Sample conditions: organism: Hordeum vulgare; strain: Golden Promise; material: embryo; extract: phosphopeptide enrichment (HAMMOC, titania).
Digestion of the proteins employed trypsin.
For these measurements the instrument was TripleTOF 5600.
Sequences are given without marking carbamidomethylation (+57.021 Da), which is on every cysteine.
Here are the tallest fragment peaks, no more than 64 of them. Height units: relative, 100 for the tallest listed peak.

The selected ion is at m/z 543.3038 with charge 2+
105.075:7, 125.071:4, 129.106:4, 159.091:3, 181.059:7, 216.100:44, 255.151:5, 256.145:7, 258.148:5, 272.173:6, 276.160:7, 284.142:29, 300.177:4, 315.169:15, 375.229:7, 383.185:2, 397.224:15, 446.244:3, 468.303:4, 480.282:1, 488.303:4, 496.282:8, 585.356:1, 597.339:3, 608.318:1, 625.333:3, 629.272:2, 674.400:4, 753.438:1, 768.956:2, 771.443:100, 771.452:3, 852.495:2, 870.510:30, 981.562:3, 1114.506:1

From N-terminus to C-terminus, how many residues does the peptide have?
A total of 9 residues.

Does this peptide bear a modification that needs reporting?
No.

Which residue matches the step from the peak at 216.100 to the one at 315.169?
gap=99.069; residue=valine (V); residue mass=99.068

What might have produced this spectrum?
SQVPWLVEK
Reliability: almost certain
Next best: n/a

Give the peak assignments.
- Imm-W, 159.091
- b2, 216.100
- internal PW-CO, 256.145
- y2-H2O, 258.148
- y2, 276.160
- internal PW, 284.142
- b3, 315.169
- y3, 375.229
- internal PWL, 397.224
- y4, 488.303
- y5, 674.400
- y6-H2O, 753.438
- y6, 771.443
- y7-H2O, 852.495
- y7, 870.510
- y8-NH3, 981.562

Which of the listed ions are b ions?
b2 and b3.

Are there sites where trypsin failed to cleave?
No site was missed.